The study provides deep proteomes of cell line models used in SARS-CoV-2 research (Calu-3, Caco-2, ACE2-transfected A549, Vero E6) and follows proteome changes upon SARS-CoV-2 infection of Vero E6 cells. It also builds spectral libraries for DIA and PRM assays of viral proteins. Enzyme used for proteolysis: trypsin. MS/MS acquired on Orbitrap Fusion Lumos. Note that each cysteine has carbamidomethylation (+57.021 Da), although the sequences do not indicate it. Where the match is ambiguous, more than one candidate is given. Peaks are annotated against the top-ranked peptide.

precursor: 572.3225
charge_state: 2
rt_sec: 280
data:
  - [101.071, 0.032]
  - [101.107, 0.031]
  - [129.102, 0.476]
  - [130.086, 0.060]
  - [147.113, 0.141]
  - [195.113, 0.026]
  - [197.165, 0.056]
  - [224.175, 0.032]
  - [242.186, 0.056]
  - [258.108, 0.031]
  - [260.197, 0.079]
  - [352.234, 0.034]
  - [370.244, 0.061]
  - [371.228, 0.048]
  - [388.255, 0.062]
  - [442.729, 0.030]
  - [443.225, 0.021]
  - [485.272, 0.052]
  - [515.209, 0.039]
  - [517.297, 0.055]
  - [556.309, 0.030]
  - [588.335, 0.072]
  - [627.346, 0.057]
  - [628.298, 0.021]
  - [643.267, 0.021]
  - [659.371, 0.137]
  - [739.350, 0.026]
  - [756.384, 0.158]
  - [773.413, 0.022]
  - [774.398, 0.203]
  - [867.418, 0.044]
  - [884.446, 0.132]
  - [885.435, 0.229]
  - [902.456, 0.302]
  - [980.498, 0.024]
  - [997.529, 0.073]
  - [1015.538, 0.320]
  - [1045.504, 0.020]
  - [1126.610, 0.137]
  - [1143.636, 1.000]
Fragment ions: 101.071 [Imm-Q]; 101.107 [a_1]; 129.102 [y_1-H2O]; 130.086 [y_1-NH3]; 147.113 [y_1]; 224.175 [b_2-H2O]; 242.186 [b_2]; 258.108 [int EQ]; 260.197 [y_2]; 352.234 [b_3-H2O]; 370.244 [b_3]; 371.228 [y_3-NH3]; 388.255 [y_3]; 442.729 [b_8++]; 485.272 [b_4]; 517.297 [y_4]; 556.309 [b_5]; 588.335 [y_5]; 627.346 [b_6]; 659.371 [y_6]; 756.384 [b_7]; 774.398 [y_7]; 867.418 [b_8-NH3]; 884.446 [b_8]; 885.435 [y_8-NH3]; 902.456 [y_8]; 980.498 [b_9-NH3]; 997.529 [b_9]; 1015.538 [y_9]; 1143.636 [prec]
Assignment: KLQDAAEQLK
Certainty: 0.99
Modifications: none | Molecular formula: C49H86N14O17 | Monoisotopic mass: 1142.6295 Da | Precursor error: +0.8 ppm | Bonds covered: 9 of 9 | Neutral mass: 1142.630 Da | Stretches of unproven order: none